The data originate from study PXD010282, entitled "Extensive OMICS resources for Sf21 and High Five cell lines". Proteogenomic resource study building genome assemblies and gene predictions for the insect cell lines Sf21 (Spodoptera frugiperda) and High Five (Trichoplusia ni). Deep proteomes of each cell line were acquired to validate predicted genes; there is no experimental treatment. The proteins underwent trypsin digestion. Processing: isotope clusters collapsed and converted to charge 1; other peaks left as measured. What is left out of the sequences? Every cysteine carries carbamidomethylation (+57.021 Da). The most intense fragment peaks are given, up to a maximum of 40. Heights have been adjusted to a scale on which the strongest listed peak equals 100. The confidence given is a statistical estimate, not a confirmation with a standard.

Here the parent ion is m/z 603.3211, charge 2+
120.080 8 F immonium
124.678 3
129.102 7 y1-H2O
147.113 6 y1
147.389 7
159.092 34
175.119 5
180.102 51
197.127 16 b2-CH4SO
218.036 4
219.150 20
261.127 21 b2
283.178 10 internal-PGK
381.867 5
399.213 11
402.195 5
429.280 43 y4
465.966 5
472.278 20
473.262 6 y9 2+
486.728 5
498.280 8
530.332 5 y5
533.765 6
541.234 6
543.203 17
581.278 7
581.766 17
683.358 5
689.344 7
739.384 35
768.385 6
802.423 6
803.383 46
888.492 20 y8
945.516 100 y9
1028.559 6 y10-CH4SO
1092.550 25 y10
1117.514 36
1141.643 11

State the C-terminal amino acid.
Lysine (K)

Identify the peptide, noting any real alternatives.
IM(ox)GPNFTPGKK
Match probability: 0.99
Other candidates: none found

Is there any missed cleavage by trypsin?
The sequence shows 1: after K10.